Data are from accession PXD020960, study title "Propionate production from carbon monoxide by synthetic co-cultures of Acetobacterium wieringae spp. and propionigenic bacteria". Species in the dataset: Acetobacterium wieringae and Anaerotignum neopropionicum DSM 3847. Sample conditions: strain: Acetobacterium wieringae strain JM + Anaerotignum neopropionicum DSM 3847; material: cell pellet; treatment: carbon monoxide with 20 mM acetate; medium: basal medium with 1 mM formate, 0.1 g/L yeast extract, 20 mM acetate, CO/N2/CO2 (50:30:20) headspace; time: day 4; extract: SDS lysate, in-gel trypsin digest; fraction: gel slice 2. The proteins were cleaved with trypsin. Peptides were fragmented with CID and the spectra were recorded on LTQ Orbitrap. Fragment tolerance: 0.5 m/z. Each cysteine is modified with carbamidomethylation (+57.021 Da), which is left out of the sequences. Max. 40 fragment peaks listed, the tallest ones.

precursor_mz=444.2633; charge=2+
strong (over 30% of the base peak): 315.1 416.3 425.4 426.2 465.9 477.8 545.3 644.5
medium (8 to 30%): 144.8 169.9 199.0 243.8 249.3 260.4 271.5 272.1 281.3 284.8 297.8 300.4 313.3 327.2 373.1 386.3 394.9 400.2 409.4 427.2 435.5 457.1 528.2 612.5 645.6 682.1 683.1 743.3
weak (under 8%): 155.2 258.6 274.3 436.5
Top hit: SGVVGDLLK, very high, 99%
PTMs: none
Theoretical neutral mass: 886.5124 Da
Mass error: -0.4 ppm
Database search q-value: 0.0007
Protein match: Ornithine carbamoyltransferase (argF, A0A5D0WK32)
Observed mass: 886.512 Da
Residues the ladder does not order: S1-G2, L7-K9
Assignments: 144.8: b2 | 243.8: b3 | 373.1: y3 | 400.2: b5 | 528.2: y5-NH3 | 545.3: y5 | 644.5: y6 | 645.6: y6 isotope | 743.3: y7